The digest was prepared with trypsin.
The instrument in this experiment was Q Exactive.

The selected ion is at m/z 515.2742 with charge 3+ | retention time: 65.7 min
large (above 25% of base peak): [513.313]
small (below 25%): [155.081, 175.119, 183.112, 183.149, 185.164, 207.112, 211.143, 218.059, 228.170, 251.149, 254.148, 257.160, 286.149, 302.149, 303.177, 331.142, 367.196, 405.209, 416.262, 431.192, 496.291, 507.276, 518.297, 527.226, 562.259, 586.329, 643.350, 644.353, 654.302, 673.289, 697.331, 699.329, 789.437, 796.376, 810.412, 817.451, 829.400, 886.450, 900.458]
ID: VKPGFEGGQMPLQR, 0.99
PTMs: none; Formula: C68H110N20O19S; Matched intensity: 58%; Stretches of unproven order: V1-K2, P3-E6, G7-Q9
Interpreted peaks: 155.081 (PG internal), 175.119 (y1), 183.112 (b4-17(2+)), 211.143 (b2-17), 228.170 (b2), 257.160 (y4(2+)), 286.149 (y2-17), 302.149 (PGF internal), 303.177 (y2), 416.262 (y3), 431.192 (PGFE internal), 496.291 (y4-17), 513.313 (y4), 644.353 (y5), 886.450 (y8), 900.458 (b9)